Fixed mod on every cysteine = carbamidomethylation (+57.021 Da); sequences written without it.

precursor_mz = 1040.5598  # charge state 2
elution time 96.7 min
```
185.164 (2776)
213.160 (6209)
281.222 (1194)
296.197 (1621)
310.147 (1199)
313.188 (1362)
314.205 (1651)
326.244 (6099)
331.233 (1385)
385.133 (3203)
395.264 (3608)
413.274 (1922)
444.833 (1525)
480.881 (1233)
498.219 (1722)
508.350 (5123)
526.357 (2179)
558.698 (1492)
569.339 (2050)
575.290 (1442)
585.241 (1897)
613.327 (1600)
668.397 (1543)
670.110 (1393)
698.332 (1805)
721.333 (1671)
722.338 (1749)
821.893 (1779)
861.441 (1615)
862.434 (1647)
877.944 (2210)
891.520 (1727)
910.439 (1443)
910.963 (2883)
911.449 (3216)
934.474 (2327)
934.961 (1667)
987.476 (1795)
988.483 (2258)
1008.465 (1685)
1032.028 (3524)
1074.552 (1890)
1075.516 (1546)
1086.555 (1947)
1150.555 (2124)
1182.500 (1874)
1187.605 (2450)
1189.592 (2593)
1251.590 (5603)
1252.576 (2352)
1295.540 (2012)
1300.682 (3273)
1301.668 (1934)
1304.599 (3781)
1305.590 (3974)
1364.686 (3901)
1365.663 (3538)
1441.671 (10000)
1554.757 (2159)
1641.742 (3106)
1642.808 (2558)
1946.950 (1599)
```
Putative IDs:
1. VIILSIHDDENYVTHALK - 50%
2. VIISLIHDDENYVTHALK - 50%
The peaks leave doubt about the order of one residue pair.
Precursor neutral mass: 2079.105 Da
Ion assignments, taking the likeliest candidate:
y3 331.233
y5 569.339
y6 668.397
y9 1074.552
y10 1189.592
y11 1304.599
y12 1441.671
y12(2+) 721.333
y13 1554.757
y15(2+) 877.944
y16(2+) 934.474
b2 213.160
b3 326.244
b5 526.357
b8 891.520
b16(2+) 910.963
y3-NH3 314.205
b5-H2O 508.350
b12-NH3(2+) 698.332
a2 185.164
precursor-NH3(2+) 1032.028

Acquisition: The sample originates from Bacillus atrophaeus ATCC 9372. Sample details: strain: ATCC 9372; material: spores; extract: SDS-PAGE single band, trypsin digest. The peptides result from digestion with trypsin. What were the spectra measured on? Q Exactive HF.